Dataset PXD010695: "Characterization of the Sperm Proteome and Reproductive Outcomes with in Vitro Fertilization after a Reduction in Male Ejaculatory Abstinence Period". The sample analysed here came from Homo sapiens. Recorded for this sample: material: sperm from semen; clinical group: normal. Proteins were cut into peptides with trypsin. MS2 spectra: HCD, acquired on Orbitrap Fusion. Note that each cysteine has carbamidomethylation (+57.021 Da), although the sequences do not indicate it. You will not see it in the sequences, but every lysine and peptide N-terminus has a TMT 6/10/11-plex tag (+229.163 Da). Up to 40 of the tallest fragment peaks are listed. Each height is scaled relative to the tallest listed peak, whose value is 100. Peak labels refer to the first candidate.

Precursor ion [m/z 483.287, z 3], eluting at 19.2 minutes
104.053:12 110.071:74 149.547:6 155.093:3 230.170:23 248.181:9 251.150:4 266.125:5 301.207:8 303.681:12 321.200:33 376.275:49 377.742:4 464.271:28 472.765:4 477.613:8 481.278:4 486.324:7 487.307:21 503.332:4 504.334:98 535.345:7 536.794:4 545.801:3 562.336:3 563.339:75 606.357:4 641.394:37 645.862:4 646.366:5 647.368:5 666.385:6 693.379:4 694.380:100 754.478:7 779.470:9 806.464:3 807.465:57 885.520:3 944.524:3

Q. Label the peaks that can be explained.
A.
- 104.05: imm(M)
- 110.07: imm(H)
- 230.17: intact tag
- 251.15: int. LH
- 266.13: int. HQ
- 301.21: b1
- 321.20: y3 2+
- 376.28: y1
- 377.74: y4 2+
- 464.27: b2
- 472.77: b6 2+
- 477.61: precursor-NH3 3+
- 486.32: y2-H2O
- 487.31: y2-NH3
- 504.33: y2
- 535.35: a3
- 536.79: b7 2+
- 563.34: b3
- 641.39: y3
- 666.39: a4
- 694.38: b4
- 754.48: y4
- 779.47: a5
- 807.47: b5
- 885.52: y5
- 944.52: b6

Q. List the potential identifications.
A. AYVMLHQK
Confidence in the match: high

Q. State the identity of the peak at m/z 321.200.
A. It is y3 2+ at m/z 321.200: the last 3 residues (HQK), charge 2+.

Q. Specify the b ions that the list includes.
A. b1, b2, b3, b4, b5, b6 and b7.

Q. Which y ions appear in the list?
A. y1, y2, y3, y4 and y5.

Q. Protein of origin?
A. Zona pellucida-binding protein 1 (ZPBP, Q9BS86), residues 72 to 79.